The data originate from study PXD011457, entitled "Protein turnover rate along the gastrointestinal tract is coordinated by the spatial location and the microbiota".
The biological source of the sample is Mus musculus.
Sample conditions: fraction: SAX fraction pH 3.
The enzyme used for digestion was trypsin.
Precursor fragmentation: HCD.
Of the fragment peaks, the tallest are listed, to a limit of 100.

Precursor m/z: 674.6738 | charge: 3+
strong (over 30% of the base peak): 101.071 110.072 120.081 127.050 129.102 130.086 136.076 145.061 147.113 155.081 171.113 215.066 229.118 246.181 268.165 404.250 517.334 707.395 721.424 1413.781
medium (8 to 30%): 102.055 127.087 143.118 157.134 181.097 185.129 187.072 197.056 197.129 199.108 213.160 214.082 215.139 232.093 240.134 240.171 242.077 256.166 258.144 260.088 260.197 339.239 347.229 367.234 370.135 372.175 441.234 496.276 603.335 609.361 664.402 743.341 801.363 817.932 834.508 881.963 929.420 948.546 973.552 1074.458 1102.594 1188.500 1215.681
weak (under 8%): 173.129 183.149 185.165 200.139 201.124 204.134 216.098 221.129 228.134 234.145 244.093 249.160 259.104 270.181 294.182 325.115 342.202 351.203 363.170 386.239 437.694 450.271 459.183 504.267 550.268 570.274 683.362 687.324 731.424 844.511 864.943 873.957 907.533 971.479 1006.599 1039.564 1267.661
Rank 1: (cam)-DSQAQRMAENLGFLGSLK (confidence 70%)
Peak identities:
ion	m/z
y1 +K	147.113
y2 +L	260.197
y3 +S	347.229
y4 +G	404.250
y5 +L	517.334
y6 +F	664.402
y7 +G	721.424
y8 +L	834.508
y9 +N	948.546
y15(2+)	817.932
y16(2+) +Q	881.963
b2 +(cam)-DS	260.088
b4 +QA	459.183
b6 +QR	743.341
b6(2+)	372.175
b7(2+) +M	437.694
b9 +AE	1074.458
b10 +N	1188.500
y1-H2O	129.102
y1-NH3	130.086
y4-H2O	386.239
b2-H2O	242.077
b3-H2O	370.135
b6-H2O(2+)	363.170
a1	145.061
a2	232.093
int(LGS-H2O)	240.134
int(LGS)	258.144
immonium Q	101.071
immonium E	102.055
immonium F	120.081